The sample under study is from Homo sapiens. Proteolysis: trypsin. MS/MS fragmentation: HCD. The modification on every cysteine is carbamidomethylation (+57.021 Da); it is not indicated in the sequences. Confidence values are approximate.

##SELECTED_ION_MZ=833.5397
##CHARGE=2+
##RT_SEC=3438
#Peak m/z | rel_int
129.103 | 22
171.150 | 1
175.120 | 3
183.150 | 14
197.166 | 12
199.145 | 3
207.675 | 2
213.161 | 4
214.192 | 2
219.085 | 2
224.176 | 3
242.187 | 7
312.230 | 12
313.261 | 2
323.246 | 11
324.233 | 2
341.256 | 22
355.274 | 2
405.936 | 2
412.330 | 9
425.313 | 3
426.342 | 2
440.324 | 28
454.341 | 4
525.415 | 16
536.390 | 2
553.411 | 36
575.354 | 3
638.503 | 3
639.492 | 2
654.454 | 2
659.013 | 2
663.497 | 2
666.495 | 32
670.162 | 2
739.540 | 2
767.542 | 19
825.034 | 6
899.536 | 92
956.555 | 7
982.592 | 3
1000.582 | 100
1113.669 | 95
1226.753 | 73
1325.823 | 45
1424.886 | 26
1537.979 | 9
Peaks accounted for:
mz,ion
175.120,y1
575.354,y5
899.536,y8
1000.582,y9
1113.669,y10
1226.753,y11
1325.823,y12
1424.886,y13
1537.979,y14
242.187,b2
341.256,b3
440.324,b4
553.411,b5
666.495,b6
767.542,b7
224.176,b2-H2O
323.246,b3-H2O
324.233,b3-NH3
536.390,b5-NH3
214.192,a2
313.261,a3
412.330,a4
525.415,a5
638.503,a6
825.034,p-NH3++
171.150,internal VV-CO
199.145,internal VV
213.161,internal LV
312.230,internal LVV
425.313,internal LVVL
Likeliest peptide: KLVVLITPQVSSLLR
Estimated confidence: 99%
Modified residues: none
Molecular formula: C77H140N20O20
Theoretical neutral mass: 1665.0553 Da
Precursor mass error: +5.7 ppm
Intensity explained: 89%
Backbone bonds with an ion: 9 of 14
Protein: Glycogenin-2 (GYG2, O15488)
Protein positions: 67-81
Measured neutral mass: 1665.065 Da